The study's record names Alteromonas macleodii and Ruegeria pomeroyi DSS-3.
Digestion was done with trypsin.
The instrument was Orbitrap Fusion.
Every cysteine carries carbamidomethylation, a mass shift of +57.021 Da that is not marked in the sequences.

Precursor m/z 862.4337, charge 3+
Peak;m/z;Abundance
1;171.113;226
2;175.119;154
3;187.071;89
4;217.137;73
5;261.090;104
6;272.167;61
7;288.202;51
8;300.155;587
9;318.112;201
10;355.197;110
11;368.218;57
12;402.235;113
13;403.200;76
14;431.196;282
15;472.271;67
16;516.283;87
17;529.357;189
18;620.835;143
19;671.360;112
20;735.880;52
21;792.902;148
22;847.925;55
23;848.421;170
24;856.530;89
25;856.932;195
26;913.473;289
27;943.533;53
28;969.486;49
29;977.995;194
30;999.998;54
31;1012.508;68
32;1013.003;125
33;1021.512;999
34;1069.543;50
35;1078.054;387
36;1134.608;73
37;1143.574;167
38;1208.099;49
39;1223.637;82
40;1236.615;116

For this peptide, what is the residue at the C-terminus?
Arginine, R.

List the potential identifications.
LGEMISEIQNETPAETPTDVVRR - 99%

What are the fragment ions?
171.11 b2; 175.12 y1; 187.07 int GE; 261.09 int EM; 300.16 b3; 318.11 int GEM; 403.20 a4; 431.20 b4; 472.27 y8^2; 529.36 y4; 620.84 y11^2; 671.36 y12^2; 735.88 y13^2; 792.90 y14^2; 847.93 y15-H2O^2; 848.42 y15-NH3^2; 856.93 y15^2; 913.47 y16^2; 943.53 y8; 969.49 y17-NH3^2; 978.00 y17^2; 1012.51 y18-H2O^2; 1013.00 y18-NH3^2; 1021.51 y18^2; 1069.54 y19-NH3^2; 1078.05 y19^2; 1143.57 y20^2; 1208.10 y21^2; 1223.64 y11-NH3; 1236.62 y22^2

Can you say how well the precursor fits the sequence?
The error is -0.4 ppm relative to the theoretical m/z of 862.4340.

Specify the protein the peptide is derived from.
Ribbon-helix-helix protein CopG domain-containing protein (SPO0881, Q5LV21, Ruegeria pomeroyi), residues 18 to 40.

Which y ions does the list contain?
y1, y4, y8, y11, y12, y13, y14, y15, y16, y17, y18, y19, y20, y21 and y22.

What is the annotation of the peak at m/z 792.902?
Peak m/z 792.902 -> y14^2: the last 14 residues (NETPAETPTDVVRR), charge 2+.